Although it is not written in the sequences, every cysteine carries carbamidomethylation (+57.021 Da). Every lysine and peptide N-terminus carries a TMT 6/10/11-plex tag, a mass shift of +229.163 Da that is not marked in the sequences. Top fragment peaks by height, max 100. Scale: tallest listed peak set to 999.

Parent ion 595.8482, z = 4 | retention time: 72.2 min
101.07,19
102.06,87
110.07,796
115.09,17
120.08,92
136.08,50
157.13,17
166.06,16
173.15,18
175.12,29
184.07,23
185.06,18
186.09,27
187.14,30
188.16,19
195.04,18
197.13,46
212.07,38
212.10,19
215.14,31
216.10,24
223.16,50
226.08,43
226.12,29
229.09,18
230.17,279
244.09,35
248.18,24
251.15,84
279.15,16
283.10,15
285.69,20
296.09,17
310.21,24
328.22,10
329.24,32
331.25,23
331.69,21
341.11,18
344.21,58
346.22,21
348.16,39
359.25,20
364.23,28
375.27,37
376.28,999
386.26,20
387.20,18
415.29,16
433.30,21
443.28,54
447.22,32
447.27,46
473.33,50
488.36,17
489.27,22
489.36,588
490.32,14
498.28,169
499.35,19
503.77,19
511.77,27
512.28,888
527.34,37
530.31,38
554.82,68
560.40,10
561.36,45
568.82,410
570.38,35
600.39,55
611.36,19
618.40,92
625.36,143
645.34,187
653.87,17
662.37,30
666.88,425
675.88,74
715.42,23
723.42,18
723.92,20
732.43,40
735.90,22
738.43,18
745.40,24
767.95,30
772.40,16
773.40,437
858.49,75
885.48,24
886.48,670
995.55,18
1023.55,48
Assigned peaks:
y1 376.28
b7^2+ 512.28
imm(H) 110.07
b6 886.48
y2 489.36
b5 773.40
b10-H2O^2+ 666.88
b8^2+ 568.82
whole tag 230.17
b4 645.34
b9^2+ 625.36
y3 618.40
imm(E) 102.06
int IH 251.15
a6 858.49
b10^2+ 675.88
b1 344.21
y3-H2O 600.39
b2 443.28
int IH-CO 223.16
b7 1023.55
int IT-H2O 197.13
b3 530.31
int DQ 244.09
int IT 215.14
int IT-CO 187.14
b12^2+ 767.95
int IHL 364.23
int AN 186.09
a5 745.40
int LIT-H2O 310.21
int DQ-CO 216.10
y4-NH3 715.42
b11-NH3^2+ 723.92
y1-NH3 359.25
b7-NH3^2+ 503.77
imm(Q) 101.07
b11-H2O^2+ 723.42
a7 995.55
int NN 229.09
a2 415.29
int LIT 328.22
Candidate: NVSDQIHLITLANNELK, 0.99
Mods: only the fixed ones
Elemental formula: C99[13C]8H180N26[15N]2O32
Calculated mass: 2379.3528 Da
Mass error: +4.6 ppm
Cleavages seen: 14 of 16
Precursor neutral mass: 2379.364 Da
Order not shown by the fragments: L11-A12

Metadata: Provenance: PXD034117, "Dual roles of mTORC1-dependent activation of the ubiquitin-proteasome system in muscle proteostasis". The sample under study is from Mus musculus. Proteins were subjected to digestion with trypsin. For these measurements the instrument was Q Exactive HF.